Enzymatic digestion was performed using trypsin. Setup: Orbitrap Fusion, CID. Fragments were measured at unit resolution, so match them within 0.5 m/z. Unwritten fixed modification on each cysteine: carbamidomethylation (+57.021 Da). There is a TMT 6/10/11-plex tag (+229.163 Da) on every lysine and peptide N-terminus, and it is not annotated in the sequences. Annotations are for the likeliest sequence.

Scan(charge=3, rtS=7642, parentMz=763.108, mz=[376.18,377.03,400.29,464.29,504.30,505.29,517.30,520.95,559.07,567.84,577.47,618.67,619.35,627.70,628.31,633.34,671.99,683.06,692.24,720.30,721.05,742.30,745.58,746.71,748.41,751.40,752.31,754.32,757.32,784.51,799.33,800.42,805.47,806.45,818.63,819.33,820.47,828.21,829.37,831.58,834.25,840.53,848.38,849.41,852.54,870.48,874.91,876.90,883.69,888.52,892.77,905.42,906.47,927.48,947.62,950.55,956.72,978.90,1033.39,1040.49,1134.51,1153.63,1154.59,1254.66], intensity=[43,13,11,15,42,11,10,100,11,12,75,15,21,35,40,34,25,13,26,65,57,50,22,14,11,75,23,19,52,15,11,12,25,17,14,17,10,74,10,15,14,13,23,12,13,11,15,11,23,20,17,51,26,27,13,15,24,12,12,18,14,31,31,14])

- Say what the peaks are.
  y1 376.18
y1 iso1 377.03
y2 504.30
y2 iso1 505.29
y7^2+ 517.30
b8^2+ 520.95
y8^2+ 567.84
b9^2+ 577.47
b10^2+ 628.31
y3 633.34
b11-H2O^2+ 683.06
y4 720.30
precursor-H2O^3+ 757.32
b13^2+ 784.51
b6 799.33
b14^2+ 828.21
y5 848.38
y5 iso1 849.41
b15^2+ 892.77
y6 905.42
y6 iso1 906.47
b7 927.48
b16-H2O^2+ 947.62
b16^2+ 956.72
y7 1033.39
b8 1040.49
y8 1134.51
b9 1153.63
b10 1254.66

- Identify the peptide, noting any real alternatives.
  SLAANLQLLTQGQSEQK (99%)